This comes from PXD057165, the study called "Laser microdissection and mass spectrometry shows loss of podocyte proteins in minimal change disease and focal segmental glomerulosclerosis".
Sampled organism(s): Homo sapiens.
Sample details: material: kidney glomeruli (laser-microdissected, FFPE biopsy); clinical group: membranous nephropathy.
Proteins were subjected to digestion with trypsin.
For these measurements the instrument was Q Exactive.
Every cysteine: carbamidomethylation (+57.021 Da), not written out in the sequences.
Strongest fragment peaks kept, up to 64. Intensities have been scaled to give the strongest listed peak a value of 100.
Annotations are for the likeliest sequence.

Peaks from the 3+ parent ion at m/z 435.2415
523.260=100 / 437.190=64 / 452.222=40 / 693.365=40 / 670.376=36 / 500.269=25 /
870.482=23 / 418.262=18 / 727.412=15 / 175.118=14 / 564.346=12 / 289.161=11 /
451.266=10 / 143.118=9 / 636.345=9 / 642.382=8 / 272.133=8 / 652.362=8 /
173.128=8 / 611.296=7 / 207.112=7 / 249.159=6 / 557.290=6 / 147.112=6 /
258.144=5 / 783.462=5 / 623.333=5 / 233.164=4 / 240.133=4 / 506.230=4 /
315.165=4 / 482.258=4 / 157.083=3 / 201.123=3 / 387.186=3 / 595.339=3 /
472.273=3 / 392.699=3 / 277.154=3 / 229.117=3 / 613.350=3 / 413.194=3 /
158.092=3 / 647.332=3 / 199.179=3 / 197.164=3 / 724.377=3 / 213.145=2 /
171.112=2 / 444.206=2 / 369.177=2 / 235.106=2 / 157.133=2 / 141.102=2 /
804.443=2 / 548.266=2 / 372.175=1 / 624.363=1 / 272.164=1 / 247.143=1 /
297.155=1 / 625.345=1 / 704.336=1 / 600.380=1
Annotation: none made
Sequence: no confident match